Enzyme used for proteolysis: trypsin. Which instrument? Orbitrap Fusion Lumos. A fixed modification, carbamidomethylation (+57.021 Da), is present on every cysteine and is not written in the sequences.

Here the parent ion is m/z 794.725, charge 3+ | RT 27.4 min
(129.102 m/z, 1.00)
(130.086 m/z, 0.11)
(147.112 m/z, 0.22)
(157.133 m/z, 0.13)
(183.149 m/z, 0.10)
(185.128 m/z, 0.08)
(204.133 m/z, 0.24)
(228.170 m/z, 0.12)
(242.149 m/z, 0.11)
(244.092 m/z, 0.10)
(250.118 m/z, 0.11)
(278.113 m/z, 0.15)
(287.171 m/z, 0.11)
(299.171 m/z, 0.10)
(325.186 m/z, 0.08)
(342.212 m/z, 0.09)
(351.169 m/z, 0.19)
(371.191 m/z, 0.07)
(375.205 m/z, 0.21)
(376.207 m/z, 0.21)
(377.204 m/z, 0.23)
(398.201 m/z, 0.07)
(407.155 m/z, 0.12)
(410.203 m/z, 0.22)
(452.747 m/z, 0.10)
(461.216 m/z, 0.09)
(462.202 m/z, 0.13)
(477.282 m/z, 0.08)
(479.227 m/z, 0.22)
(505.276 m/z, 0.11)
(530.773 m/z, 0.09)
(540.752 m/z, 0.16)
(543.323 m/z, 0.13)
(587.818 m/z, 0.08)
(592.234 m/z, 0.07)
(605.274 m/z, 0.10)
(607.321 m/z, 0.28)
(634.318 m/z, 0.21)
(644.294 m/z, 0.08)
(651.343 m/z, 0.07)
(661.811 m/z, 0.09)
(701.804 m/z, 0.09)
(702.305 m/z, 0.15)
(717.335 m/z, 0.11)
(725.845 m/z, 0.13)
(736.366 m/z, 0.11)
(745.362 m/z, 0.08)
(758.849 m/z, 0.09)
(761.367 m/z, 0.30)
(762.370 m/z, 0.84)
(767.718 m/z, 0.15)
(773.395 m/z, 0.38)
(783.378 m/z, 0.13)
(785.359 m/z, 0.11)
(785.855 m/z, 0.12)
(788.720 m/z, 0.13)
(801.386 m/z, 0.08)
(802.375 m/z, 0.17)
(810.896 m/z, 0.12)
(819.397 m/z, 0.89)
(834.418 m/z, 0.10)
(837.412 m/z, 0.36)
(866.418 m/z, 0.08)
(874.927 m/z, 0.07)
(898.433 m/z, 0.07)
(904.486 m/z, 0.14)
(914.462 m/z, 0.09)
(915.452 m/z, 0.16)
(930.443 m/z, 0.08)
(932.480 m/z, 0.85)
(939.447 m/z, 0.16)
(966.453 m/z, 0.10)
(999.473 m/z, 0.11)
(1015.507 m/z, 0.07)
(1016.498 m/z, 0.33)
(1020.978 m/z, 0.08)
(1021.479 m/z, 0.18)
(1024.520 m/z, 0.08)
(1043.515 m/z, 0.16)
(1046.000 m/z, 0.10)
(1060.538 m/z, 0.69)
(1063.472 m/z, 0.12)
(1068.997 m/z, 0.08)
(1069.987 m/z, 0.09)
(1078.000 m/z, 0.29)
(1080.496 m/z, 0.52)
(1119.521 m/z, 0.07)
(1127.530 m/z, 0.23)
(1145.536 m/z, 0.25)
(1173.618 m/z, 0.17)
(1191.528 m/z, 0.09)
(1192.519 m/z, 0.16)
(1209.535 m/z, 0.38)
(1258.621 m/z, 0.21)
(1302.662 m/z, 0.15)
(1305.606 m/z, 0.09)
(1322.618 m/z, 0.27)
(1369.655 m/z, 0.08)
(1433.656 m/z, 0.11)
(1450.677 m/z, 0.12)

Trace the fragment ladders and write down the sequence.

Precursor m/z 794.725, charge 3+, neutral mass 2381.153 Da.

y-ion ladder, read starting at the C-terminus, from H2O plus a proton (19.018):
y1 147.112: +128.094 = K
y2 204.133: +57.021 = G
y3 351.169: +147.036 = M(+15.99)
y4 479.227: +128.058 = Q
y5 607.321: +128.094 = K
y6 736.366: +129.045 = possibly E
y7 837.412: +101.046 = T
y8 966.453: +129.041 = E
y9 1080.496: +114.043 = N
y10 1209.535: +129.039 = E
y11 1322.618: +113.083 = L/I
y12 1450.677: +128.059 = Q
Delta mass, final y ion to intact peptide (MH+): 931.48 = an unassigned stretch

Starting from a proton (1.007), the b series reads from the N-terminus:
b2 228.170: +227.163 = a gap that may be K + V (this step gives no order)
b3 342.212: +114.042 = N
b4 505.276: +163.064 = Y
b5 634.318: +129.042 = E
b6 762.370: +128.052 = Q
b7 819.397: +57.027 = G
b8 932.480: +113.083 = L/I
b9 1060.538: +128.058 = Q
b10 1173.618: +113.080 = L/I
b11 1302.662: +129.044 = E

So far the sequence reads [227.163]NYEQGLQLENET[129.045]KQM(ox)GK, with masses in place of the unread parts. Mass does not tell L from I, so L stands for either.

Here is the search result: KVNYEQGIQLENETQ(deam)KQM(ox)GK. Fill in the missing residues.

Gap 227.163 -> KV (227.163)
Gap 129.045 -> Q(deam) (129.043)
Total: 2381.153 Da calculated, 2381.153 Da from the precursor.

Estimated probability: 99%
Interpreted peaks: 147.112 -> y1; 204.133 -> y2; 351.169 -> y3; 479.227 -> y4; 607.321 -> y5; 736.366 -> y6; 837.412 -> y7; 966.453 -> y8; 1080.496 -> y9; 540.752 -> y9^2; 1209.535 -> y10; 605.274 -> y10^2; 1322.618 -> y11; 661.811 -> y11^2; 1450.677 -> y12; 725.845 -> y12^2; 810.896 -> y14^2; 874.927 -> y15^2; 939.447 -> y16^2; 1020.978 -> y17^2; 1078.000 -> y18^2; 1127.530 -> y19^2; 228.170 -> b2; 342.212 -> b3; 505.276 -> b4; 634.318 -> b5; 762.370 -> b6; 819.397 -> b7; 410.203 -> b7^2; 932.480 -> b8; 1060.538 -> b9; 530.773 -> b9^2; 1173.618 -> b10; 1302.662 -> b11; 1016.498 -> b17^2; 129.102 -> y1-18; 130.086 -> y1-17; 287.171 -> y3-64; 461.216 -> y4-18; 462.202 -> y4-17; 543.323 -> y5-64; 1063.472 -> y9-17; 1145.536 -> y10-64; 1191.528 -> y10-18; 1192.519 -> y10-17; 1258.621 -> y11-64; 1305.606 -> y11-17; 1433.656 -> y12-17; 717.335 -> y12-17^2; 866.418 -> y15-17^2; 930.443 -> y16-18^2; 1046.000 -> y18-64^2; 1068.997 -> y18-18^2; 325.186 -> b3-17; 801.386 -> b7-18; 802.375 -> b7-17; 914.462 -> b8-18; 915.452 -> b8-17; 1043.515 -> b9-17; 477.282 -> a4; 904.486 -> a8; 773.395 -> precursor-64^3; 788.720 -> precursor-18^3; 242.149 -> int. IQ; 244.092 -> int. EN; 250.118 -> int. NY-28; 278.113 -> int. NY; 299.171 -> int. QGI; 371.191 -> int. QLE; 407.155 -> int. NYE; 1021.479 -> y17^2 iso1